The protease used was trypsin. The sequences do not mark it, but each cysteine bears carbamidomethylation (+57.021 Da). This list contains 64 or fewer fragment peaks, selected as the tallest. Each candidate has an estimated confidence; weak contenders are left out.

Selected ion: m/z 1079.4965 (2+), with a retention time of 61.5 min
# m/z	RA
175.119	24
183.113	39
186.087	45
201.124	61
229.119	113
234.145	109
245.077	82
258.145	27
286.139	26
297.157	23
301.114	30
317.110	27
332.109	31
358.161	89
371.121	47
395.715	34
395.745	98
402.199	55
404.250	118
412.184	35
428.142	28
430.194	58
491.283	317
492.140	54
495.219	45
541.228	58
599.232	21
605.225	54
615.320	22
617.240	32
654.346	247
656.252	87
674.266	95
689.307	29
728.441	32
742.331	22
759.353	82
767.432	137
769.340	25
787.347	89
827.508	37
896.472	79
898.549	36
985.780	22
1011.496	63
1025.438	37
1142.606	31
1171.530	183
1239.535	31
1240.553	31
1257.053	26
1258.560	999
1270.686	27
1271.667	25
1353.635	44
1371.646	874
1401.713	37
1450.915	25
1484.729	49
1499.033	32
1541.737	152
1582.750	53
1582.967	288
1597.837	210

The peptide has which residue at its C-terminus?
Lysine (K).

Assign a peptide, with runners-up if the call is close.
LDESGDGIISCDELYSGLSK
ID confidence: secure

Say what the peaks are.
201.124 [a2]; 229.119 [b2]; 234.145 [y2]; 245.077 [int. DE]; 258.145 [int. SGL]; 286.139 [int. DGI]; 317.110 [int. SGDG]; 332.109 [int. DES]; 358.161 [b3]; 404.250 [y4]; 491.283 [y5]; 492.140 [int. SCDE]; 599.232 [b6-H2O]; 617.240 [b6]; 654.346 [y6]; 656.252 [b7-H2O]; 674.266 [b7]; 759.353 [a8]; 767.432 [y7]; 769.340 [b8-H2O]; 787.347 [b8]; 896.472 [y8]; 1011.496 [y9]; 1171.530 [y10]; 1240.553 [y11-H2O]; 1258.560 [y11]; 1353.635 [y12-H2O]; 1371.646 [y12]; 1484.729 [y13]
Probably co-isolated: NADMEPVMQEDAVQIAAVAR (2+), giving 175.119 [y1]; 186.087 [b2]; 301.114 [b3]; 728.441 [y7]; 827.508 [y8]; 898.549 [y9]; 1401.713 [y13]; 1597.837 [y15]